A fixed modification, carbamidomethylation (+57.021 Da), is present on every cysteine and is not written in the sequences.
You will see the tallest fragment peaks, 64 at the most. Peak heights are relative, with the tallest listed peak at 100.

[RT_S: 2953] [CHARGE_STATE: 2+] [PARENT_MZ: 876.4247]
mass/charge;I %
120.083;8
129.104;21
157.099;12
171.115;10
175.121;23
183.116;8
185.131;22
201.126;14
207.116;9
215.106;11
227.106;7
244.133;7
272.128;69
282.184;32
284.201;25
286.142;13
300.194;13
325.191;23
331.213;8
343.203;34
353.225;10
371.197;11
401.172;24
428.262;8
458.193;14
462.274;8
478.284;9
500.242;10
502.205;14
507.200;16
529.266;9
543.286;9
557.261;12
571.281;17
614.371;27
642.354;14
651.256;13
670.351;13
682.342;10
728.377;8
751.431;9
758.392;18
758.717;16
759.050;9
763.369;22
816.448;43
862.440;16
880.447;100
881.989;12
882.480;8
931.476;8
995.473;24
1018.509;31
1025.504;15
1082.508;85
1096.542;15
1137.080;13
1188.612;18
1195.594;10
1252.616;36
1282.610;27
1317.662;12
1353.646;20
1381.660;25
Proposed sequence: VDGVEGISDPTGM(+15.99)FGVR
P(correct): 0.90
Alternatives: -
Modified residues: oxidation on M13 | Calculated monoisotopic mass: 1750.8196 Da | Explained intensity: 60% | Bond coverage: 12 of 16 | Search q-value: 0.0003 | Organism: Brochothrix thermosphacta | Measured neutral mass: 1750.835 Da
Labelled peaks: y1 (175.121); y3 (331.213); y4 (478.284); y6 (682.342); y8 (880.447); y9 (995.473); y10 (1082.508); y11 (1195.594); y12 (1252.616); y13 (1381.660); b2 (215.106); b3 (272.128); b4 (371.197); b5 (500.242); b6 (557.261); b7 (670.351); y8-CH4SO (816.448); y8-H2O (862.440); y9-CH4SO (931.476); y10-CH4SO (1018.509); y12-CH4SO (1188.612); y13-CH4SO (1317.662); a3 (244.133); a4 (343.203); a6 (529.266); a7 (642.354); int GV-CO (129.104); int GV (157.099); int GI (171.115); int GVE (286.142); int DGVE (401.172); immonium F (120.083)
Likely also present: VTVVAGEAYVGEDSSIR, charge 2, m/z 876.46; its peaks: b2 (201.126); b3 (300.194); y4 (462.274); y7 (763.369); y9 (1025.504); y10 (1096.542); y12 (1282.610); y13 (1353.646)

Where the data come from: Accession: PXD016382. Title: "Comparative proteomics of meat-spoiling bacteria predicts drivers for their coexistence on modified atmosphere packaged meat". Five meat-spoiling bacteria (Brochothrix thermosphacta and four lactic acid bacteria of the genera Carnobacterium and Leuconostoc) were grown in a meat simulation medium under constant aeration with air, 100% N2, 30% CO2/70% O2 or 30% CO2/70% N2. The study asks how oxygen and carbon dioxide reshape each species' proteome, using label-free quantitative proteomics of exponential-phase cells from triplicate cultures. Conditions of this sample: material: bacterial cells; medium: meat simulation medium; time: exponential growth phase. Enzyme used for proteolysis: trypsin. Spectra were acquired by HCD fragmentation; the instrument was Q Exactive HF-X.